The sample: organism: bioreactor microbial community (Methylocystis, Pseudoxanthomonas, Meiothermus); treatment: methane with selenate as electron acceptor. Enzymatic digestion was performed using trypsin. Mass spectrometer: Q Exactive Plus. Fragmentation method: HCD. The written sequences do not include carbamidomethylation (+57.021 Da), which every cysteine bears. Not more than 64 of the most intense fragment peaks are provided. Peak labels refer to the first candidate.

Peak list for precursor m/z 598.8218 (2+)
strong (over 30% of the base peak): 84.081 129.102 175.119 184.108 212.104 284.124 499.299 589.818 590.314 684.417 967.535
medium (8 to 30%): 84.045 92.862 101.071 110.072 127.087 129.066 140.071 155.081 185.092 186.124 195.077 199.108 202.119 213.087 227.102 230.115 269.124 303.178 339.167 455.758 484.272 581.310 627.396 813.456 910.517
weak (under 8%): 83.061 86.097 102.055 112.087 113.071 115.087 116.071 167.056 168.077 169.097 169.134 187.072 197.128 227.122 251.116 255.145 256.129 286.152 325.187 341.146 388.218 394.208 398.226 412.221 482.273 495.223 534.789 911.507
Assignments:
175.119 → y1
303.178 → y2
499.299 → y4
627.396 → y5
684.417 → y6
813.456 → y7
910.517 → y8
455.758 → y8^2+
967.535 → y9
484.272 → y9^2+
534.789 → y10^2+
230.115 → b2
286.152 → y2-NH3
482.273 → y4-NH3
398.226 → y7-H2O^2+
212.104 → b2-H2O
213.087 → b2-NH3
269.124 → b3-H2O
495.223 → b5-H2O
101.071 → a1
202.119 → a2
589.818 → precursor-H2O^2+
590.314 → precursor-NH3^2+
127.087 → internal GP-CO
155.081 → internal GP
169.134 → internal PV-CO
186.124 → internal GK
187.072 → internal EG
197.128 → internal PV
199.108 → internal PE-CO
227.102 → internal PE
256.129 → internal TGP
284.124 → internal GPE
325.187 → internal PVQ
341.146 → internal GPEG
412.221 → internal PEGK
84.045 → Imm-E-H2O
84.081 → Imm-K-NH3
102.055 → Imm-E
112.087 → Imm-R-NH3
Interpretation: QTGPEGKPVQR [99%]
Molecular formula: C50H85N17O17
Calculated mass: 1195.6309 Da
Mass error: -1.6 ppm
Share of listed intensity explained: 75%
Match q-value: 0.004
Peptide ends: one end was not made by the enzyme
Order not fixed by the main ion series: P8-V9